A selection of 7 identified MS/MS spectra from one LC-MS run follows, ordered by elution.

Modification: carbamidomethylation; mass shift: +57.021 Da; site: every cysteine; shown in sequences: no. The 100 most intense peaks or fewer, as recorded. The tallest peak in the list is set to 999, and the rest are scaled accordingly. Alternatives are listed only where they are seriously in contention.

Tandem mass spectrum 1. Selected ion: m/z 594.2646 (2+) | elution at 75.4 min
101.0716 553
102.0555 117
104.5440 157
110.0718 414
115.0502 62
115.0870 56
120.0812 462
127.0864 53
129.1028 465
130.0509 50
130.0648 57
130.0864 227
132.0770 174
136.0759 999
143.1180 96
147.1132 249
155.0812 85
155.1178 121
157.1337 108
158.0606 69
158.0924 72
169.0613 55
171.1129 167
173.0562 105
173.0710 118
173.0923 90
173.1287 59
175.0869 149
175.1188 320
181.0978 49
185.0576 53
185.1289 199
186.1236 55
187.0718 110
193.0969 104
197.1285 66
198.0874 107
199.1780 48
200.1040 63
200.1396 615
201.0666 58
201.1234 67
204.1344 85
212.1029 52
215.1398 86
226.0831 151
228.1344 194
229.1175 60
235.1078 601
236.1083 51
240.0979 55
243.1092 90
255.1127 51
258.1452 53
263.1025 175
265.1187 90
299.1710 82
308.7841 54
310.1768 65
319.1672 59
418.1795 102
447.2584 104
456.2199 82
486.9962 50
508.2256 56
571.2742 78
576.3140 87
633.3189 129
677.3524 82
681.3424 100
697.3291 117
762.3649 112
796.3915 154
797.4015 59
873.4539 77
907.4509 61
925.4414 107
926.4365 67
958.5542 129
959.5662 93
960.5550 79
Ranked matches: {"DFYEGETAQK": "99%"}
Intensity explained: 40%
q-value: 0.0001
Protein's organism: Bordetella bronchiseptica
Ion assignments: 136.08 immonium Y, 235.11 a2, 101.07 immonium Q, 129.10 y1-H2O, 120.08 immonium F, 147.11 y1, 130.09 y1-NH3, 263.10 b2, 633.32 y6, 102.06 immonium E, 762.36 y7, 925.44 y8, 447.26 y4, 926.44 y8 isotope, 258.15 y2-NH3, 236.11 a2 isotope

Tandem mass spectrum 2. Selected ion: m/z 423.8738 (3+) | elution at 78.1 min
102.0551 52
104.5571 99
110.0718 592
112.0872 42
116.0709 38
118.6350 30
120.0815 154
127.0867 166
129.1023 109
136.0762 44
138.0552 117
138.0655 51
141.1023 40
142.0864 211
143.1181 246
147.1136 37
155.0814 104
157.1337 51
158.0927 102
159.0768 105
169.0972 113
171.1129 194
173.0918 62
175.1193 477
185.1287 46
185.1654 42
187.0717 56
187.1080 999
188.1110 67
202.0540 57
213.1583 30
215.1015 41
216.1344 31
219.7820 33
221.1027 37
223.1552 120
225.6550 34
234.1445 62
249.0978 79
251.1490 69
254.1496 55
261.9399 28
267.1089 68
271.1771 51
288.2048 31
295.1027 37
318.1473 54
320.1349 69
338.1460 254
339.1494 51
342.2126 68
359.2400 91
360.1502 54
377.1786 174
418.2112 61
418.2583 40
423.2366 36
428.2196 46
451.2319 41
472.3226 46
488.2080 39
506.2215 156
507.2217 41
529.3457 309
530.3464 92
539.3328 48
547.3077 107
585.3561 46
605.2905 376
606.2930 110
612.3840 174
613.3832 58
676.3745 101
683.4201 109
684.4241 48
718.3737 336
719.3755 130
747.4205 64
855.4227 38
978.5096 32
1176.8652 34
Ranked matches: {"DVAEHLVESDR": "99%"}
Intensity explained: 58%
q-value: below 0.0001
Protein's organism: Bordetella bronchiseptica
Ion assignments: 187.11 a2, 110.07 immonium H, 175.12 y1, 605.29 y5, 718.37 y6, 338.15 internal AEH, 143.12 internal VA-CO, 171.11 internal VA, 377.18 y3, 506.22 y4, 719.38 y6 isotope, 223.16 internal HL-CO, 606.29 y5 isotope, 158.09 y1-NH3, 249.10 internal EH-H2O, 320.13 internal AEH-H2O, 251.15 internal HL, 267.11 internal EH, 188.11 a2 isotope, 360.15 y3-NH3, 102.06 immonium E, 339.15 internal AEH isotope, 428.22 y7++, 112.09 immonium R-NH3, 185.17 internal LV-CO, 215.10 b2, 507.22 y4 isotope, 451.23 internal AEHL, 488.21 y4-H2O, 213.16 internal LV

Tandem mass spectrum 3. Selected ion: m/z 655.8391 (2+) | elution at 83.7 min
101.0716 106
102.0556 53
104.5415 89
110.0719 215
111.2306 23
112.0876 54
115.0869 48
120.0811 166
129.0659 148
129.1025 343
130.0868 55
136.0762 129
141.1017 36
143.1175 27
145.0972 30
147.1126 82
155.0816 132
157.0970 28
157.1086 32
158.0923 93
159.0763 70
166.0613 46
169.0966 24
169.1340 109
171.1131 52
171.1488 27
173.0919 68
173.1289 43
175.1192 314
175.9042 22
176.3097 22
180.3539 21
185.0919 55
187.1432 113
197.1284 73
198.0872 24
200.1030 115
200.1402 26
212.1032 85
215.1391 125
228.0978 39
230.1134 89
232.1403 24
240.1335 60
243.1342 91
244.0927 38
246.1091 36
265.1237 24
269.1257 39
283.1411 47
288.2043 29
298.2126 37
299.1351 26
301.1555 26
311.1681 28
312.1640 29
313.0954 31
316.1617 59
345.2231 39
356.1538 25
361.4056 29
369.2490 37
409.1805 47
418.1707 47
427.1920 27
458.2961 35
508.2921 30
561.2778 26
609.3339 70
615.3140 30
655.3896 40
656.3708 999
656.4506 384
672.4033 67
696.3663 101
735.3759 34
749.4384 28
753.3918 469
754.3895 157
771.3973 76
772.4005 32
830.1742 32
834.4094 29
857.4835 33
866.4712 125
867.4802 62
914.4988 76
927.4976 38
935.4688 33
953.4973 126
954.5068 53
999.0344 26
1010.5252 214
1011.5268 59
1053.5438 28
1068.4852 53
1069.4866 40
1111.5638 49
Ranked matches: {"AGATGSIGSTYVAR": "99%"}
Intensity explained: 37%
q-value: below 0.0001
Protein's organism: Bordetella bronchiseptica
Ion assignments: 753.39 y7, 175.12 y1, 1010.53 y10, 754.39 y7 isotope, 129.07 b2, 136.08 immonium Y, 953.50 y9, 866.47 y8, 200.10 b3, 101.07 a2, 696.37 y6, 158.09 y1-NH3, 230.11 internal GAT, 212.10 internal GAT-H2O, 609.33 y5, 867.48 y8 isotope, 1011.53 y10 isotope, 112.09 immonium R-NH3, 954.51 y9 isotope, 1111.56 y11, 283.14 b4-H2O, 228.10 internal TGS-H2O, 345.22 y3, 246.11 internal TGS, 735.38 y7-H2O, 157.11 y1-H2O, 615.31 b8, 508.29 y4, 427.19 b6-H2O, 301.16 b4

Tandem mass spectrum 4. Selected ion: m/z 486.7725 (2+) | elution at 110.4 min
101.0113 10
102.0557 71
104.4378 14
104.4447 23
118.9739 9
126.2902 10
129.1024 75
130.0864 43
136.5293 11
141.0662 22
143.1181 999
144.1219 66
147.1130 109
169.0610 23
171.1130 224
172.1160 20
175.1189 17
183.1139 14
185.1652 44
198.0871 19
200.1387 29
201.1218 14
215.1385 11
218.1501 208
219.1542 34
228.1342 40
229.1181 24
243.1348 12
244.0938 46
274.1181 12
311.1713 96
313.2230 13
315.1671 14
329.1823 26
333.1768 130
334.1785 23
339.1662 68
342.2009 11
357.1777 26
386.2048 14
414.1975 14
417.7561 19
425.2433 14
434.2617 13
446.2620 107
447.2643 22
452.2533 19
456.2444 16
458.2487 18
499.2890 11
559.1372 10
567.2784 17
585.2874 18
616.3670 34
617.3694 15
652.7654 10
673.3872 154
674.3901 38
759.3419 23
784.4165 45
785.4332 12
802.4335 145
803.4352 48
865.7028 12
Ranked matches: {"GIEGGLLDAK": "99%"}
Intensity explained: 84%
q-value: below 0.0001
Protein's organism: Bordetella bronchiseptica
Ion assignments: 143.12 a2, 171.11 b2, 218.15 y2, 673.39 y7, 802.43 y8, 333.18 y3, 147.11 y1, 446.26 y4, 129.10 y1-H2O, 102.06 immonium E, 339.17 b4-H2O, 144.12 a2 isotope, 803.44 y8 isotope, 244.09 internal EGG, 784.42 y8-H2O, 130.09 y1-NH3, 228.13 internal GGL, 674.39 y7 isotope, 219.15 y2 isotope, 616.37 y6, 200.14 y2-H2O, 357.18 b4, 329.18 a4, 229.12 internal LD, 334.18 y3 isotope, 447.26 y4 isotope, 172.12 b2 isotope, 617.37 y6 isotope, 414.20 b5, 386.20 a5, 201.12 y2-NH3, 315.17 y3-H2O, 243.13 internal IE, 342.20 internal LLD, 215.14 internal IE-CO

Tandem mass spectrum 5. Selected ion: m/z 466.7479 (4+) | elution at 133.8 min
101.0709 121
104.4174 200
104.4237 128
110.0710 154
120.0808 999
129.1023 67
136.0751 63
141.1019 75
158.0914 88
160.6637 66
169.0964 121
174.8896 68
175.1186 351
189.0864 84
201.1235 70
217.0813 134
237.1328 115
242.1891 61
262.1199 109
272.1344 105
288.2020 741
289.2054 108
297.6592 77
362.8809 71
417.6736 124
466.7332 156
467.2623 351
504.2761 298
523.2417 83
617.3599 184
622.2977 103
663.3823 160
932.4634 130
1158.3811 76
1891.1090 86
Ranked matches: {"VHTHLSEQFPAISELR": "90%"}
Intensity explained: 64%
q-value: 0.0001
Protein's organism: Bordetella bronchiseptica
Ion assignments: 120.08 immonium F, 288.20 y2, 175.12 y1, 504.28 y4, 617.36 y5, 110.07 immonium H, 217.08 internal SE, 932.46 b8, 101.07 immonium Q, 169.10 internal PA, 237.13 b2, 289.21 y2 isotope, 158.09 y1-NH3, 189.09 internal SE-CO, 141.10 internal PA-CO, 201.12 internal LS

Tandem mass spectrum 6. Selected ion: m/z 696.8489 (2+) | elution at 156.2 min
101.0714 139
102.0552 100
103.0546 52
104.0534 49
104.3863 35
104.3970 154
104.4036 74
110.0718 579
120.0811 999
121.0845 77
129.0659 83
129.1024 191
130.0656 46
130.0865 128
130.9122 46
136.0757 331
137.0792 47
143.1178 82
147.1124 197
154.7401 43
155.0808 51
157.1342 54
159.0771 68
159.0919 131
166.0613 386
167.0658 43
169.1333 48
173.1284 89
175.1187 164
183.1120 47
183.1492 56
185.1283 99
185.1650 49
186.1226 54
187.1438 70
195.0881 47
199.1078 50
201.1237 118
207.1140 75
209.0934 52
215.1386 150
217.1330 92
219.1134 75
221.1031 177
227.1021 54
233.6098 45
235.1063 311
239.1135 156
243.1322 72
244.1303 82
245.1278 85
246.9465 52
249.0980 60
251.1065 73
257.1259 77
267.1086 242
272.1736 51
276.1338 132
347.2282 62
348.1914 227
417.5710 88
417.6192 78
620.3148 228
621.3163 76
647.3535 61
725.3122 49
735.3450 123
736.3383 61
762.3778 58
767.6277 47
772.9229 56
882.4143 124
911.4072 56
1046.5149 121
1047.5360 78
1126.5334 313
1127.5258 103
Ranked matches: {"GAFAGQVDGGWSIK": "99%"}
Intensity explained: 25%
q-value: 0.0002
Protein's organism: Bordetella bronchiseptica
Ion assignments: 120.08 immonium F, 147.11 y1, 129.10 y1-H2O, 101.07 a2, 276.13 b3, 159.09 immonium W, 130.09 y1-NH3, 129.07 b2, 121.08 immonium F isotope, 257.13 internal AGQ, 347.23 y3, 647.35 y6, 762.38 y7

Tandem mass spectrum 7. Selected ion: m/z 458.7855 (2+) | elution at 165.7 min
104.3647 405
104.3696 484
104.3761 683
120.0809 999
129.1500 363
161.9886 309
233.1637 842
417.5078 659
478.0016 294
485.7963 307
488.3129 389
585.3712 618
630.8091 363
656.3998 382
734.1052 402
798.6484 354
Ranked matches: {"LFAPLSLR": "90%"}
Intensity explained: 41%
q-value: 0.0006
Protein's organism: Bordetella bronchiseptica
Ion assignments: 120.08 immonium F, 233.16 a2, 585.37 y5, 488.31 y4, 656.40 y6

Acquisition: Sample from Bordetella bronchiseptica. Experimental condition: material: cells; medium: Stainer-Scholte medium. Proteins were proteolysed with trypsin. Source instrument: Q Exactive.